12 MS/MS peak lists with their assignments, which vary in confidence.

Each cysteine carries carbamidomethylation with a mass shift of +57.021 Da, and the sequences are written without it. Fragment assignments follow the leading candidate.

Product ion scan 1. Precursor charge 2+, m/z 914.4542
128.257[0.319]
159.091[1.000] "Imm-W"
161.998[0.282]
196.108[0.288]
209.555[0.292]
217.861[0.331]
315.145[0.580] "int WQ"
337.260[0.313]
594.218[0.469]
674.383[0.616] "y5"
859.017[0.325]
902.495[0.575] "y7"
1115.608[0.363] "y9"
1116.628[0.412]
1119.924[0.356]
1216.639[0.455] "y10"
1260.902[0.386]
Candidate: (-17.03)-QWWQTNVDIKELER 90%
Formula: C83H122N22O25 | Error: -0.7 ppm | Intensity explained: 49% | Taxon: Flavobacterium johnsoniae

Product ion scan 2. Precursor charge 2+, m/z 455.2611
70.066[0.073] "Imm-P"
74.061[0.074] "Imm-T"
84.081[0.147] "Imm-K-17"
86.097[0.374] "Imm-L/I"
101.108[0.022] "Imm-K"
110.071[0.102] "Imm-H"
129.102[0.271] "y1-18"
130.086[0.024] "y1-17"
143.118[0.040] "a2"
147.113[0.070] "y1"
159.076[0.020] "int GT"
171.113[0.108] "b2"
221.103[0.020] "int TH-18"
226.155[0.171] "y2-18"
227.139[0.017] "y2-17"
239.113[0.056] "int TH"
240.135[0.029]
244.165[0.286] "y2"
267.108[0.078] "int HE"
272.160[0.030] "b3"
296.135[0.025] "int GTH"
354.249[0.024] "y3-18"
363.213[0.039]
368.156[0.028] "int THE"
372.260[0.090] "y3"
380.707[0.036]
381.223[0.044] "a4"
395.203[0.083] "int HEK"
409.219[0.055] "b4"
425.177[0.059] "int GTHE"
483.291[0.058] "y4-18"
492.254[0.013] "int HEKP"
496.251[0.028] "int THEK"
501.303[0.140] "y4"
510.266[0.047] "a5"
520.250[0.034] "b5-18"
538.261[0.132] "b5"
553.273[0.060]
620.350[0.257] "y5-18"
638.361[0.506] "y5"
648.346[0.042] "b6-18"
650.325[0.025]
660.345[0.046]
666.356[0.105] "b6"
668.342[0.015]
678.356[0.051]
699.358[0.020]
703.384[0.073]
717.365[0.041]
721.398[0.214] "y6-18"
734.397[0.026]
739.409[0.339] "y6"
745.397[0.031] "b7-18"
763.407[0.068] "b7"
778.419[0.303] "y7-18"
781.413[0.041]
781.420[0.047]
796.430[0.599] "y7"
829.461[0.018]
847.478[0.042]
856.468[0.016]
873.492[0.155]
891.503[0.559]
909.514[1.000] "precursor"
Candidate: LGTHEKPK 99%
Formula: C40H68N12O12 | Error: -0.3 ppm | Intensity explained: 83%

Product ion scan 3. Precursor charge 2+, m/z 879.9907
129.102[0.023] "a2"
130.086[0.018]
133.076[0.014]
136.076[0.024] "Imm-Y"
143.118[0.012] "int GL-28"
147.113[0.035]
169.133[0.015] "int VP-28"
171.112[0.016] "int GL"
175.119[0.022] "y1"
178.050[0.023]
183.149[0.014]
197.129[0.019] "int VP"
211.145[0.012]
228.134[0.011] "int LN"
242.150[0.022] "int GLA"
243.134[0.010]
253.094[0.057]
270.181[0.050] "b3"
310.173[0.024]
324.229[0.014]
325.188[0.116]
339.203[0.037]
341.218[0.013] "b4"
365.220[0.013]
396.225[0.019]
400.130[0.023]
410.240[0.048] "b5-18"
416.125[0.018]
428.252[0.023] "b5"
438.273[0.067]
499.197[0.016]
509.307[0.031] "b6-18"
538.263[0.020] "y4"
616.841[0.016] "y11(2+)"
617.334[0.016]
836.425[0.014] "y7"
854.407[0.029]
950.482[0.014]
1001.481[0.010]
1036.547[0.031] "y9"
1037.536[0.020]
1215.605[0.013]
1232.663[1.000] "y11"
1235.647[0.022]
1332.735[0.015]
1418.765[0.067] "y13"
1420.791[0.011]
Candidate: VGLASVPVSLNAIYAER 99%
Formula: C79H131N21O24 | Error: -0.4 ppm | Intensity explained: 68% | Taxon: Flavobacterium johnsoniae

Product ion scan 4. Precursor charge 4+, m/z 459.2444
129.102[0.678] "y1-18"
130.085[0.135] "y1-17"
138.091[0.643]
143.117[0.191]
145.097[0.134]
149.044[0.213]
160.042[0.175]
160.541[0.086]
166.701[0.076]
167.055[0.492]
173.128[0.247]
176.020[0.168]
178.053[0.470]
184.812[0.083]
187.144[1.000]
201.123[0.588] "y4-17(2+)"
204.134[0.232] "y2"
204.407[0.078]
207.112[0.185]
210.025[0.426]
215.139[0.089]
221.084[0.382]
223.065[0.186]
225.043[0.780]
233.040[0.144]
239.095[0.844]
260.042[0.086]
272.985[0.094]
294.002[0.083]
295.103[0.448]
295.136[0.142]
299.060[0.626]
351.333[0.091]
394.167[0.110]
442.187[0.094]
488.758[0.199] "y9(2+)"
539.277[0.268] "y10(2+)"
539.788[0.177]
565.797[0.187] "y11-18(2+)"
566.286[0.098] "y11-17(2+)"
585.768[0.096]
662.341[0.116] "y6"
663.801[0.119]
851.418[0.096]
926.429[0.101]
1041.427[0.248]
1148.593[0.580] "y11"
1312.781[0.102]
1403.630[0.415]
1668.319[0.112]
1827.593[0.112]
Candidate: DKEISIATASRDETIGK 90%
Formula: C76H132N22O30 | Error: +0.3 ppm | Intensity explained: 23% | Taxon: Flavobacterium johnsoniae

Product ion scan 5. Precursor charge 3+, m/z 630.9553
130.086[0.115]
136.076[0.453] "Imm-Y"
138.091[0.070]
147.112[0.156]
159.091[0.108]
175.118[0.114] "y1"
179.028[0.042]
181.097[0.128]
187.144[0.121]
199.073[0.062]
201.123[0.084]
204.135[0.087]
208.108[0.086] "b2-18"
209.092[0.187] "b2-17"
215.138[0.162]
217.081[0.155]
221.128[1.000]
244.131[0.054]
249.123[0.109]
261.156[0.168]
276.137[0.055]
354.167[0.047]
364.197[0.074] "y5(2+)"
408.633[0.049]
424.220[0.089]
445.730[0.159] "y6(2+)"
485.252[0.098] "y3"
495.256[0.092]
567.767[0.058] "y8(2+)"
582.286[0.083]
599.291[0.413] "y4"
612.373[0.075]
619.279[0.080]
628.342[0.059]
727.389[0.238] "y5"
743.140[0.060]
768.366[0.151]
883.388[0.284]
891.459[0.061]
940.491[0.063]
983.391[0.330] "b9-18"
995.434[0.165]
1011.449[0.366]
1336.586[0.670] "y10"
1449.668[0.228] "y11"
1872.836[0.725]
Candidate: QPSELSDEDYKNFYR 99%
Formula: C83H119N21O30 | Error: +0.5 ppm | Intensity explained: 38%

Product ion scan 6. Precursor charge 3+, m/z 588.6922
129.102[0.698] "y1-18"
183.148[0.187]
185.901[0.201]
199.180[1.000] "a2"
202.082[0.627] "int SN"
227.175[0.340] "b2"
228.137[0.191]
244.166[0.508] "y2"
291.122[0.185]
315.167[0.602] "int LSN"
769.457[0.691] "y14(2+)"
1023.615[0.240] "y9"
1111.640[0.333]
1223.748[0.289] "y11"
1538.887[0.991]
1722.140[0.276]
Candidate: LLSNIISLKQPIEAPK 50% / LLSNIISLKQPLEAPK 35%

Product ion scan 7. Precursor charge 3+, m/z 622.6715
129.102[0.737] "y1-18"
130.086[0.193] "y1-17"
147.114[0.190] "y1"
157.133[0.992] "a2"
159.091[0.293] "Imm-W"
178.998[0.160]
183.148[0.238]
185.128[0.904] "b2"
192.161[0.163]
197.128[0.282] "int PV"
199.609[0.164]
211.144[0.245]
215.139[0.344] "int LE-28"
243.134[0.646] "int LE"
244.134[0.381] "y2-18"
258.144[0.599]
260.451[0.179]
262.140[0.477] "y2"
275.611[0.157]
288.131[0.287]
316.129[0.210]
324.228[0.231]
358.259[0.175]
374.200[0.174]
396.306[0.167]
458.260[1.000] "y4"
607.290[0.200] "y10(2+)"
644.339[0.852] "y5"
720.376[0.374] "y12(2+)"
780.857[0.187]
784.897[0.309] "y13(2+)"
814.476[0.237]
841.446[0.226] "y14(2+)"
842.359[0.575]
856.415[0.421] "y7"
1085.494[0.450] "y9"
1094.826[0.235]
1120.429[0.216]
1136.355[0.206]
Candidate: LALEILKDNPDWPVDK 99%
Formula: C86H136N20O26 | Error: -0.4 ppm | Intensity explained: 66%

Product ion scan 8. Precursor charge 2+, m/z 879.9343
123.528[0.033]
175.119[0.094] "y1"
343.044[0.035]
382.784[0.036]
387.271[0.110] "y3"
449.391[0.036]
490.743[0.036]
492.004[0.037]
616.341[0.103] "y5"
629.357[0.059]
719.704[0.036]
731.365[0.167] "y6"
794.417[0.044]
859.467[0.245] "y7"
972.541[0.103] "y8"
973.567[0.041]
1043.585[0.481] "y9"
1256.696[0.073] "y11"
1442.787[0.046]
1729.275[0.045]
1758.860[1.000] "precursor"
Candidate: GDQSDNVALKDNDVIR 99%
Formula: C71H119N23O29 | Error: -0.2 ppm | Intensity explained: 83% | Taxon: Flavobacterium johnsoniae

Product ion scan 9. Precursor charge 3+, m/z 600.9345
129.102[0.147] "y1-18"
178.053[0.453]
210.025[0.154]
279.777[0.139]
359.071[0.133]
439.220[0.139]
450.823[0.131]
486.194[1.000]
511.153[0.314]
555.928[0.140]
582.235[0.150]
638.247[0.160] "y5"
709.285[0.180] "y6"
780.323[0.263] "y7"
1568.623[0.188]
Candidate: KNTPYAAQM(+15.99)AAEDCSK 60% / anything else 40%

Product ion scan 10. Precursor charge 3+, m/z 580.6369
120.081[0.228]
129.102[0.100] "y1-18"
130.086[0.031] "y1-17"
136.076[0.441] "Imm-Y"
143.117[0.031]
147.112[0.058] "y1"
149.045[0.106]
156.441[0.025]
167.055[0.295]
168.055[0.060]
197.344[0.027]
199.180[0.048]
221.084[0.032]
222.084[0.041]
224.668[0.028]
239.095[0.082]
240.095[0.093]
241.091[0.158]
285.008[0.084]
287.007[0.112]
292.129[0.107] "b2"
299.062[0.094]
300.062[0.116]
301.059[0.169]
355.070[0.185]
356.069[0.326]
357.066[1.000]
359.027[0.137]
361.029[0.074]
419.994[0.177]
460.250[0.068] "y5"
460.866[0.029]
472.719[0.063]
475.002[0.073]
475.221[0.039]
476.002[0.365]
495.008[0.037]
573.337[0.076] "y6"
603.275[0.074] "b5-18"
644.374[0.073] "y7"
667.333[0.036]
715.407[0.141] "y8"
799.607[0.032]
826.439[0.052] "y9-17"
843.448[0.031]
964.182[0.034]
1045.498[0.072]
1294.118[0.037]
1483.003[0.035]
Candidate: QYDLTIYQAAINAGAK 90%
Formula: C78H122N20O25 | Error: -0.1 ppm | Intensity explained: 21% | Taxon: Flavobacterium johnsoniae

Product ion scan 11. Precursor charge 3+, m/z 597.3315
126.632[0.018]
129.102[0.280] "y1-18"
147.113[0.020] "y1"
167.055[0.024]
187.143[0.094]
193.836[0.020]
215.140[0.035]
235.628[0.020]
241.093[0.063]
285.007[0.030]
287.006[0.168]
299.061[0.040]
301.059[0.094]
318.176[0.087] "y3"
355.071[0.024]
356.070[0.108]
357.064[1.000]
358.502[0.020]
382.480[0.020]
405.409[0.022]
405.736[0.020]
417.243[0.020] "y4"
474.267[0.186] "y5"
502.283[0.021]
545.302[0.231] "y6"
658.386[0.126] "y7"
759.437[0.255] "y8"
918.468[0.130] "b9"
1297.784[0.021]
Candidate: VKGVDTFNGLTLAGVGNK 90%
Formula: C79H132N22O25 | Error: -0.4 ppm | Intensity explained: 42%

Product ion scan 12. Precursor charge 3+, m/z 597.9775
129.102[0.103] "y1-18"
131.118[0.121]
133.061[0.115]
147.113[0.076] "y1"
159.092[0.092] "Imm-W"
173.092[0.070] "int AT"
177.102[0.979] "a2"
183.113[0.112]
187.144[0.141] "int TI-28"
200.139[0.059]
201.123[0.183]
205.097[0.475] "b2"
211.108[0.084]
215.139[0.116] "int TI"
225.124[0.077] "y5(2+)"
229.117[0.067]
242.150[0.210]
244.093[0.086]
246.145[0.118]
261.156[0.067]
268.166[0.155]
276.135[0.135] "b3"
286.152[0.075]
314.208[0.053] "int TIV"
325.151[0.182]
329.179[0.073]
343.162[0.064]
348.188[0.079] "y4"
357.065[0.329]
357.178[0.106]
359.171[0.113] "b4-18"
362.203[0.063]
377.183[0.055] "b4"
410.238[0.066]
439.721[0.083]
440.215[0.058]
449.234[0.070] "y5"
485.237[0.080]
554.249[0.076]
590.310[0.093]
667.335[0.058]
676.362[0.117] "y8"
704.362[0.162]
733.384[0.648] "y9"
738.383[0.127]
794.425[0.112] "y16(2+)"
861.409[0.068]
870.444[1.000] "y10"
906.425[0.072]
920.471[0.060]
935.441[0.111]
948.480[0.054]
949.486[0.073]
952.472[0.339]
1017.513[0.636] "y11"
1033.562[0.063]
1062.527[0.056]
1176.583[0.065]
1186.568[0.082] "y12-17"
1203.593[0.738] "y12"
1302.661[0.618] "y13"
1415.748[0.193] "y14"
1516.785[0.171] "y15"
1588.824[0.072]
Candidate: GFATIVWFHGGGLTGGSK 99%
Formula: C84H122N22O22 | Error: +0.1 ppm | Intensity explained: 63% | Taxon: Flavobacterium johnsoniae

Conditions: Sample source (organism): Flavobacterium johnsoniae. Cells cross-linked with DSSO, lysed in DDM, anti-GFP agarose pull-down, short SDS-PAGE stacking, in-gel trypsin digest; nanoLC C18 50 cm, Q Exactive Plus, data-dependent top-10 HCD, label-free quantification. The digesting enzyme was trypsin. The instrument used was Q Exactive Plus. These are deconvoluted peaks, so an ion of higher charge, the precursor included, can appear at its 1+ m/z.